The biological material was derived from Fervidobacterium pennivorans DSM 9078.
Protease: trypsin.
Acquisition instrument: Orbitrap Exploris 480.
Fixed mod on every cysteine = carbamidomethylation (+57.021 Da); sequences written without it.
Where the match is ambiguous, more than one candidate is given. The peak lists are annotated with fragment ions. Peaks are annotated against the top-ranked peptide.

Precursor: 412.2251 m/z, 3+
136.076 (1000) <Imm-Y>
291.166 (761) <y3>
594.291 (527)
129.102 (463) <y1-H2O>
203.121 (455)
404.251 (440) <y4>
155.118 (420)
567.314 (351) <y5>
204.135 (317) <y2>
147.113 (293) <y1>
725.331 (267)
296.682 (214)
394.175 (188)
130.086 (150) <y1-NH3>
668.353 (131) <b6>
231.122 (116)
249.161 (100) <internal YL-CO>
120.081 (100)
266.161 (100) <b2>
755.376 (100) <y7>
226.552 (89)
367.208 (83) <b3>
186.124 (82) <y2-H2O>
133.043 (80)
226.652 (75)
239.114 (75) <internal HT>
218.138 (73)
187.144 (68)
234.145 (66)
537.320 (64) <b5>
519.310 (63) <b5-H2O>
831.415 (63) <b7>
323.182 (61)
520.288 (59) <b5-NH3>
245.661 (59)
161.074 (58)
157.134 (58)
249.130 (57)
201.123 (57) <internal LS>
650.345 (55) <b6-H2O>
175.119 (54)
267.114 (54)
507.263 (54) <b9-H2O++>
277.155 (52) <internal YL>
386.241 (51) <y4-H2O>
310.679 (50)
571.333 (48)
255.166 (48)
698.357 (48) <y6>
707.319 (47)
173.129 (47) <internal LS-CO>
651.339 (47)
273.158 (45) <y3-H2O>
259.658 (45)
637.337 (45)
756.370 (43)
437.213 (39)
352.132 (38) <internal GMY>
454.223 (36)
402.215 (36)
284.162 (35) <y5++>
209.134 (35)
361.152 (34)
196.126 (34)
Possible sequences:
#1 KHTIGMYLSGK (99%)
Chemical formula: C55H91N15O15S
Precursor error: -0.4 ppm
Intensity explained: 58%
Backbone bonds with an ion: 9 of 10
Protein: DUF1015 domain-containing protein (Ferpe_0324, H9UAC2)
Protein's organism: Fervidobacterium pennivorans
Measured neutral mass: 1233.653 Da
Order not fixed by the main ion series: K1-H2